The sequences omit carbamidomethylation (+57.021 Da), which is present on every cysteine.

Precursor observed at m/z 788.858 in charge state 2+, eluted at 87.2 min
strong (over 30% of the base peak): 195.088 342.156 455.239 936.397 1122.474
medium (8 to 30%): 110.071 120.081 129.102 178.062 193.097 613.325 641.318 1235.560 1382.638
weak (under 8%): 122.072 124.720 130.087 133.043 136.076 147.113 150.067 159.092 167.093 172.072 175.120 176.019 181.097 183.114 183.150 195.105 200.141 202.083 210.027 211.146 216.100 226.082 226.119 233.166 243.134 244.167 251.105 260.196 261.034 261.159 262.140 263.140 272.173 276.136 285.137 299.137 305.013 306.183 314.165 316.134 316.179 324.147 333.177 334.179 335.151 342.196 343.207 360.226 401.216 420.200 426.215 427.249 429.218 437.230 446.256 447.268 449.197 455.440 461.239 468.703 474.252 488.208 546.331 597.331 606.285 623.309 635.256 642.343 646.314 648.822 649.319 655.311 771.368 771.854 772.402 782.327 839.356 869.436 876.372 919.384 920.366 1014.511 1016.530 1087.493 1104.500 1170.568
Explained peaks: {"y1": 175.120, "y2": 335.151, "y3": 449.197, "y5": 635.256, "y6": 782.327, "y7": 839.356, "y8": 936.397, "y8++": 468.703, "y9": 1122.474, "y10": 1235.560, "y11": 1382.638, "b2": 195.088, "b3": 342.156, "b4": 455.239, "b5": 641.318, "b3-H2O": 324.147, "b4-H2O": 437.230, "b5-H2O": 623.309, "a2": 167.093, "a3": 314.165, "a4": 427.249, "a5": 613.325, "int. FL-CO": 233.166, "int. FL": 261.159, "int. HF": 285.137, "immonium H": 110.071, "immonium F": 120.081, "immonium C(cam)": 133.043, "immonium W": 159.092}
Best hit: GHFLWPGFGENCR [almost certain, 99%]
Monoisotopic mass: 1575.7041 Da
Explained intensity: 70%
Cleavages seen: 10 of 12
Protein: phosphoenolpyruvate carboxykinase (GTP) (NEMVEDRAFT_v1g103590, A7S418)
Species: Nematostella vectensis
Measured neutral mass: 1575.701 Da

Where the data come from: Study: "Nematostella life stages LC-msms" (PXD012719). Taxon: Nematostella vectensis. Proteins were cut into peptides with trypsin. Note that the data were acquired on Q Exactive with HCD fragmentation.